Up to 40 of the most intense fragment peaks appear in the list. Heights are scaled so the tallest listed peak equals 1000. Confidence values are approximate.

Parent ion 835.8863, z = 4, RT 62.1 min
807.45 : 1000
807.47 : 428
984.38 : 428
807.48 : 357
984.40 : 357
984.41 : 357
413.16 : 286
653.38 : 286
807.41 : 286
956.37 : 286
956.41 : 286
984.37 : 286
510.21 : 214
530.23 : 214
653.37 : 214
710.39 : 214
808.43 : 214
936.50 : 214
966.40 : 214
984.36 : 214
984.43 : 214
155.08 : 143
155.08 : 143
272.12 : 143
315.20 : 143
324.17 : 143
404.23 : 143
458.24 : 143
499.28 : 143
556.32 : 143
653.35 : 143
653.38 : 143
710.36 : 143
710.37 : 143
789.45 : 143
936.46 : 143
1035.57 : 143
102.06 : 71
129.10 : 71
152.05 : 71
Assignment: EREDEQGS(ph)APPEADAAAEAATEVEPGPGPSPAK (confidence 0.55); alternatively anything else (confidence 0.45)
Matched peaks: 102.06 -> a1 | 129.10 -> y1-18 | 315.20 -> y3 | 404.23 -> y9^2+ | 530.23 -> b4 | 556.32 -> y6 | 653.37 -> y7 | 710.39 -> y8 | 807.45 -> y9 | 936.50 -> y10 | 984.40 -> b9-98 | 1035.57 -> y11

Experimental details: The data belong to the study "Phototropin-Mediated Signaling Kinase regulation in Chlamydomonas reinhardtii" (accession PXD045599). Species sampled: Chlamydomonas reinhardtii. Proteins were digested with trypsin. Spectra were acquired on TripleTOF 5600.